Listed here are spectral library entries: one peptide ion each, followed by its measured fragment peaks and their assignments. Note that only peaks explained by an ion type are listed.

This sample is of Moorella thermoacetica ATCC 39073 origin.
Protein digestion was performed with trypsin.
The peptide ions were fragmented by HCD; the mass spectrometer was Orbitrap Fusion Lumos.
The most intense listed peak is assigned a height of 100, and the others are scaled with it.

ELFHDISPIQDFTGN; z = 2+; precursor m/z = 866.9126
110.071 41 immonium H
120.081 100 immonium F
133.061 52 y(1)
173.056 28 y(2)-NH3
190.082 25 y(2)
291.129 32 y(3)
298.178 20 internal ISP
470.237 21 b(8) 2+
624.278 51 b(5)-H2O
642.295 55 b(5)
755.369 61 b(6)
824.395 76 b(7)-H2O
842.404 61 b(7)
1052.555 45 b(9)
1295.638 35 b(11)
Certainty: confident

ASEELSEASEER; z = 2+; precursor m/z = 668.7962
131.082 9 a(2)
141.067 10 b(2)-H2O
158.092 3 y(1)-NH3
159.077 10 b(2)
175.119 16 y(1)
189.087 6 internal SE-CO
199.072 12 internal SE-H2O
201.086 4 internal EA
215.139 6 internal EL-CO
217.081 17 internal SE
231.097 4 internal EE-CO
241.082 9 internal EE-H2O
243.134 4 internal EL
259.093 20 internal EE
270.108 25 b(3)-H2O
287.137 4 y(2)-NH3
288.118 9 b(3)
304.161 18 y(2)
328.113 7 internal SEE-H2O
346.124 16 internal SEE
354.167 5 internal EEL-H2O
372.177 4 internal EEL
389.166 4 a(4)
399.152 7 b(4)-H2O
417.159 15 b(4)
433.203 4 y(3)
520.235 17 y(4)
530.245 2 b(5)
591.273 39 y(5)
702.301 6 y(6)-H2O
720.318 27 y(6)
789.338 6 y(7)-H2O
807.348 100 y(7)
920.434 51 y(8)
1031.461 5 y(9)-H2O
1032.456 6 y(9)-NH3
1049.473 27 y(9)
1160.492 2 y(10)-H2O
1178.508 7 y(10)
Certainty: confident

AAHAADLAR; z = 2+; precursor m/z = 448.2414
158.093 5 y(1)-NH3
175.119 26 y(1)
181.109 13 internal AH-CO
185.129 3 internal LA
209.104 29 internal AH
229.132 4 y(2)-NH3
246.157 3 y(2)
258.109 6 internal AAD
262.130 15 b(3)-H2O
280.141 39 b(3)
323.183 3 a(4)
351.177 10 b(4)
359.240 33 y(3)
368.199 4 y(7)-H2O 2+
377.204 50 y(7) 2+
395.165 3 internal HAAD
412.724 7 y(8) 2+
474.268 9 y(4)
545.305 44 y(5)
616.342 100 y(6)
753.402 11 y(7)
Certainty: confident

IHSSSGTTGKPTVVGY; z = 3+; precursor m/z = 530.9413
110.072 23 immonium H
136.076 65 immonium Y
182.081 100 y(1)
223.156 10 a(2)
239.103 96 y(2)
251.150 63 b(2)
338.180 19 b(3)
512.252 12 b(5)
618.325 11 b(13)-H2O 2+
627.333 17 b(13) 2+
652.308 11 b(7)-H2O
670.321 10 b(7)
828.396 11 b(9)
829.406 11 b(9) M+1
956.487 10 b(10)
Certainty: confident

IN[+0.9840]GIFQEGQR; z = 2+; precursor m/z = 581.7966
120.081 7 immonium F
175.119 16 y(1)
201.124 13 a(2)
229.118 18 b(2)
258.144 12 a(3)
276.135 5 internal FQ
286.138 21 b(3)
360.199 19 y(3)
433.210 4 internal N[+0.9840]GIF
472.218 3 y(4)-NH3
489.242 20 y(4)
599.287 4 y(5)-H2O
600.275 7 y(5)-NH3
617.301 32 y(5)
747.341 4 y(6)-NH3
764.369 97 y(6)
877.454 14 y(7)
934.472 39 y(8)
1031.484 5 y(9)-H2O
1032.479 10 y(9)-NH3
1049.501 100 y(9)
Certainty: confident

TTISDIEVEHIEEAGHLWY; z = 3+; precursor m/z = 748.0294
110.072 100 immonium H
136.076 47 immonium Y
159.092 44 immonium W
175.107 82 a(2)
185.092 43 b(2)-H2O
203.102 87 b(2)
298.176 40 b(3)-H2O
316.151 33 internal ISD
368.159 27 y(2)
445.192 25 internal SDIE
675.329 14 y(5)
746.365 21 y(6)
920.429 14 y(15) 2+
963.948 39 y(16) 2+
1004.446 21 y(8)
1117.531 15 y(9)
1383.634 17 y(11)
Certainty: confident